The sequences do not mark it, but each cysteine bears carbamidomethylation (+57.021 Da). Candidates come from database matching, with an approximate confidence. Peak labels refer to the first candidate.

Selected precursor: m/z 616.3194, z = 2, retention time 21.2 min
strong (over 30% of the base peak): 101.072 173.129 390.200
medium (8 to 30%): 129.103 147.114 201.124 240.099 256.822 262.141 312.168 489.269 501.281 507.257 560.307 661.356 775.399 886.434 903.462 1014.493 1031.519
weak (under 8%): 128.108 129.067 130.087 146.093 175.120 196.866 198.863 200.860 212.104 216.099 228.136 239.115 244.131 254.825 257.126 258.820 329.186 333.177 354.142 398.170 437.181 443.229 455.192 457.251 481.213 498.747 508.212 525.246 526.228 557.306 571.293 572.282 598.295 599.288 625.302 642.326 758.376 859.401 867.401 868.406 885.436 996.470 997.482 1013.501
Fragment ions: 147.114 is y1, 262.141 is y2, 333.177 is y3, 390.200 is y4, 489.269 is y5, 560.307 is y6, 661.356 is y7, 775.399 is y8, 903.462 is y9, 1031.519 is y10, 201.124 is b2, 329.186 is b3, 129.103 is y1-H2O, 130.087 is y1-NH3, 244.131 is y2-H2O, 758.376 is y8-NH3, 886.434 is y9-NH3, 443.229 is y9-H2O^2, 1013.501 is y10-H2O, 1014.493 is y10-NH3, 507.257 is y10-H2O^2, 173.129 is a2, 129.067 is internal GA, 216.099 is internal NT, 228.136 is internal VQ, 257.126 is internal QQ, 101.072 is immonium Q
Leading candidate: TVQQNTAVGADK
Chance of being right: 0.99
Also possible: none close
Mods: none
Theoretical neutral mass: 1230.6204 Da
Explained intensity: 68%
Bond coverage: 10 of 11
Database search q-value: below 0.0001
Taxon: Candida albicans
Measured neutral mass: 1230.624 Da
Residues the ladder does not order: T1-V2

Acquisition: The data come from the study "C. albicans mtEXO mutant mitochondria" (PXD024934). Species sampled: Candida albicans. Sample conditions: material: isolated mitochondria; extract: FASP trypsin digest. Proteins were digested with trypsin. MS2 spectra: HCD, acquired on LTQ Orbitrap Elite.